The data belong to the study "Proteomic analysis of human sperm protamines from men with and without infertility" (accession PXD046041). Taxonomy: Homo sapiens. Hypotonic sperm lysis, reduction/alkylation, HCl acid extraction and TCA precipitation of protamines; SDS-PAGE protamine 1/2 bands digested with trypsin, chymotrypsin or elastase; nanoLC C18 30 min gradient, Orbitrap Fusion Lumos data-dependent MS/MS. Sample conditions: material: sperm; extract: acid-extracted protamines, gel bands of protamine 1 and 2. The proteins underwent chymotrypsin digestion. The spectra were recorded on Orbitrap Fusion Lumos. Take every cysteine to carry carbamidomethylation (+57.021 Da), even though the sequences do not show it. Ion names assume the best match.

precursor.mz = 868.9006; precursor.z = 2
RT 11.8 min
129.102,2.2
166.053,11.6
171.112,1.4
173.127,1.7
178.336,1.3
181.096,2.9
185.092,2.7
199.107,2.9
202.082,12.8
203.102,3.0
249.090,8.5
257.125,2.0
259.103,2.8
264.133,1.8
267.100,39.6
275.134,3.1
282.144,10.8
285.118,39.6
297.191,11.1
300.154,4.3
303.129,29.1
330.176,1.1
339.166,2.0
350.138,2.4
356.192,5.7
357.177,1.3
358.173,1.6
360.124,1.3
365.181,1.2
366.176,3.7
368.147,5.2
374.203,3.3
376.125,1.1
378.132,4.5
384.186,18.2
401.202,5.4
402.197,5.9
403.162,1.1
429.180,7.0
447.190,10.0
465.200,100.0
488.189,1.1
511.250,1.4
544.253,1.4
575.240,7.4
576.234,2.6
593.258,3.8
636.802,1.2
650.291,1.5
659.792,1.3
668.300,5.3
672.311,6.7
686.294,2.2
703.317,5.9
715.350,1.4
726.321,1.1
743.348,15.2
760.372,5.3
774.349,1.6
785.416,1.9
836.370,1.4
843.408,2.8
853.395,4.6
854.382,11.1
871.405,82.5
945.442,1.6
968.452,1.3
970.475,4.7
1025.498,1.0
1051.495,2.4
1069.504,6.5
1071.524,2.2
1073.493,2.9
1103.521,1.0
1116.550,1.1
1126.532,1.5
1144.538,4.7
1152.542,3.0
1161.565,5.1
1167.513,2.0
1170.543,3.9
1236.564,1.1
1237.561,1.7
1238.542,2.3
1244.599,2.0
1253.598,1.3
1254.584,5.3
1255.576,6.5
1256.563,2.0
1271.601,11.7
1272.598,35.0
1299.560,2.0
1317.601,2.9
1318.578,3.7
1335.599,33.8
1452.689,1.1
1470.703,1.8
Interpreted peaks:
- y1+, 166.05
- y2+, 267.10
- y3+, 368.15
- y4+, 465.20
- y5+, 593.26
- y10+, 1167.51
- y11+, 1238.54
- y12+, 1335.60
- y12++, 668.30
- b2+, 202.08
- b3+, 303.13
- b4+, 402.20
- b8+, 785.42
- b9+, 945.44
- b10+, 1073.49
- b11+, 1144.54
- b12+, 1272.60
- b12++, 636.80
- b14+, 1470.70
- y2-CH4SO+, 203.10
- y2-H2O+, 249.09
- y3-H2O+, 350.14
- y4-CH4SO+, 401.20
- y4-H2O+, 447.19
- y5-NH3+, 576.23
- y7-H2O+, 774.35
- y12-CH4SO+, 1271.60
- y12-NH3+, 1318.58
- y12-NH3++, 659.79
- b3-H2O+, 285.12
- b4-H2O+, 384.19
- b11-H2O+, 1126.53
- b12-H2O+, 1254.58
- b12-NH3+, 1255.58
- b14-H2O+, 1452.69
- a3+, 275.13
- a4+, 374.20
- a11+, 1116.55
- a12+, 1244.60
- PT-CO internal, 171.11
- PT-H2O internal, 181.10
- PT internal, 199.11
- PTT-H2O internal, 282.14
- PAK internal, 297.19
- PTT internal, 300.15
- SCQ internal, 376.13
- CQAQ internal, 488.19
- PAKSC internal, 544.25
- PAKSCQ internal, 672.31
Candidate sequences:
1. SNTVPAKSCQAQPTTM(ox)	0.99
PTMs: oxidation on M16
Theoretical neutral mass: 1735.7869 Da
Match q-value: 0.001
Protein: Kappa-casein (CSN3, P02668)
Location: 101-116
Measured neutral mass: 1735.787 Da
Order taken from the database: S1-N2, K7-S8